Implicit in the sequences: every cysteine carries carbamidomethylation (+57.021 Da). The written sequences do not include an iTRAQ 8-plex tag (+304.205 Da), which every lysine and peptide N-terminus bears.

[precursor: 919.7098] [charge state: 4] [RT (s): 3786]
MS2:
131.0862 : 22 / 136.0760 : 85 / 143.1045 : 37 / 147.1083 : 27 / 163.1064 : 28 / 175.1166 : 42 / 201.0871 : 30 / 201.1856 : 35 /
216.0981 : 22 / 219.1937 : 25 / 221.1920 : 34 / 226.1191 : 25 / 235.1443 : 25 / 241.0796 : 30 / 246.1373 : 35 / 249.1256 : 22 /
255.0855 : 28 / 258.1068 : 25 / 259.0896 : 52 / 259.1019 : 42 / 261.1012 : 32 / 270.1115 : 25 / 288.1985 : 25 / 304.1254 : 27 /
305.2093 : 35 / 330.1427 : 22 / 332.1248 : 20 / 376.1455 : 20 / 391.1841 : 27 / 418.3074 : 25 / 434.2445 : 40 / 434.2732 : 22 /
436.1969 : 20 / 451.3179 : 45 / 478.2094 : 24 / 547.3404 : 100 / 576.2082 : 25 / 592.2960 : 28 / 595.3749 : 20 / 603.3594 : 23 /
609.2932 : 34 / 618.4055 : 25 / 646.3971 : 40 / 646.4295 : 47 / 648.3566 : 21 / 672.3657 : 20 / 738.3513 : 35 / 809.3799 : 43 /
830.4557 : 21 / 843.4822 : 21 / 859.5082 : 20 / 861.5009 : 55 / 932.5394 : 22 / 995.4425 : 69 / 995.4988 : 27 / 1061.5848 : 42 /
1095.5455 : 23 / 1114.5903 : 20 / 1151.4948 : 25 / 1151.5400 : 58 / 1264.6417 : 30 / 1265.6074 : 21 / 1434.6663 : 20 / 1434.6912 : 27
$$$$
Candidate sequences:
1) ELVSQAEEEDMEALLGTYVIGVGEAEAFSER, 90%
Modified residues: only the fixed ones
Monoisotopic mass: 3674.7816 Da
Error: +7.7 ppm
Bonds covered: 13 of 30
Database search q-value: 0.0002
Source protein: Exocyst complex component Sec3 PIP2-binding N-terminal domain-containing protein (Ahy_B06g086057, A0A444YWN3)
Measured neutral mass: 3674.810 Da
Annotation:
175.1166,y1+
609.2932,y5+
738.3513,y6+
809.3799,y7+
995.4425,y9+
1151.5400,y11+
1264.6417,y12+
547.3404,b2+
646.3971,b3+
861.5009,b5+
932.5394,b6+
1061.5848,b7+
1434.6912,b10+
843.4822,b5-H2O+
618.4055,a3+
258.1068,int(GEA)
136.0760,immonium Y

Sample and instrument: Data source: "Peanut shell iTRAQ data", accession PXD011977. Derived from Arachis hypogaea. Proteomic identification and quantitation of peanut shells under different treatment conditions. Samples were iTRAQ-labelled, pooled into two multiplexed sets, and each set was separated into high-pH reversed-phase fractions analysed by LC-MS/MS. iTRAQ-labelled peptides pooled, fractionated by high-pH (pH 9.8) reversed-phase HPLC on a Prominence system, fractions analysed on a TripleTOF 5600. Recorded for this sample: run type: fraction series; material: shell; extract: high-pH reversed-phase peptide fraction; itraq channels: mixed treatment conditions. The enzyme used for digestion was trypsin. Acquisition instrument: TripleTOF 5600.